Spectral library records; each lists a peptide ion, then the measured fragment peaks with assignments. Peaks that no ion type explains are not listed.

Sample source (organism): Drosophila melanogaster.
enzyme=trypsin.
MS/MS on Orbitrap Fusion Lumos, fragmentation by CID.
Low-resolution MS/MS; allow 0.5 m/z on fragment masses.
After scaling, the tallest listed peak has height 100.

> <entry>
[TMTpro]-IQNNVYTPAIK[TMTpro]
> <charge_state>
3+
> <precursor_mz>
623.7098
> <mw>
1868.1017
366.88	74 = y4(2+),
387.90	7 = b4(2+),
417.42	30 = y5(2+),
437.36	38 = b5(2+),
451.33	82 = y1,
452.38	15 = y1+i,
498.97	13 = y6(2+),
518.91	23 = b6(2+),
560.46	10 = b7-H2O(2+),
564.45	27 = y2,
569.51	100 = b7(2+),
605.48	12 = y8(2+),
635.53	11 = y3,
644.62	6 = b9-H2O(2+),
653.46	28 = b9(2+) or y9-H2O(2+),
701.00	8 = b10-H2O(2+),
710.07	80 = b10(2+),
732.54	82 = y4,
733.55	19 = y4+i,
774.50	8 = b4,
833.58	15 = y5,
834.49	7 = y5+i,
873.47	20 = b5,
874.52	6 = b5+i,
996.59	13 = y6,
1036.56	13 = b6,
1137.65	43 = b7,
1138.65	16 = b7+i
Match confidence: 0.99

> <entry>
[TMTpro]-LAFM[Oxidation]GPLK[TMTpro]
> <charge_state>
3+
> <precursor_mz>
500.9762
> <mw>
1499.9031
331.34	78 = y3(2+),
359.80	100 = y4(2+),
383.20	6 = b4-H2O(2+),
392.33	71 = b4(2+),
418.37	7 = b1,
420.88	43 = b5(2+),
433.36	27 = y5(2+) or y1-H2O,
451.39	76 = y1,
452.39	8 = y1+i,
469.42	31 = b6(2+),
489.38	12 = b2,
495.01	29 = precursor-H2O(3+),
525.96	34 = b7(2+),
564.42	10 = y2,
636.39	29 = b3,
637.43	8 = b3+i,
661.49	21 = y3,
718.49	32 = y4,
719.41	8 = y4+i,
783.41	54 = b4,
784.37	14 = b4+i,
840.50	47 = b5,
841.54	13 = b5+i
Match confidence: 0.99

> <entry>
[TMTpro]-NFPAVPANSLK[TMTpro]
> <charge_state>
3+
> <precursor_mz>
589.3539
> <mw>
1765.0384
417.44	22 = b5(2+),
451.36	45 = y1,
452.31	11 = y1+i,
467.67	100 = y6(2+),
564.43	17 = y2,
565.48	7 = y2+i,
566.48	8 = b2,
583.66	34 = precursor-H2O(3+),
602.22	31 = b9(2+),
649.36	16 = b10-H2O(2+),
658.68	25 = b10(2+),
734.52	10 = b4,
833.57	64 = b5,
834.57	28 = b5+i,
933.64	8 = y6
Match confidence: 0.99

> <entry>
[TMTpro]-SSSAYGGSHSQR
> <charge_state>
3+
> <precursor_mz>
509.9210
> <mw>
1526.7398
336.28	8 = y6(2+),
364.81	11 = y7(2+),
390.24	11 = y3,
429.29	7 = b6(2+),
446.35	20 = y8(2+),
451.22	6 = a2,
501.02	100 = b8(2+),
504.07	42 = precursor-H2O(3+),
637.43	29 = b4,
671.35	10 = y6,
677.39	5 = b11(2+),
728.38	17 = y7,
800.45	5 = b5
Match confidence: 0.99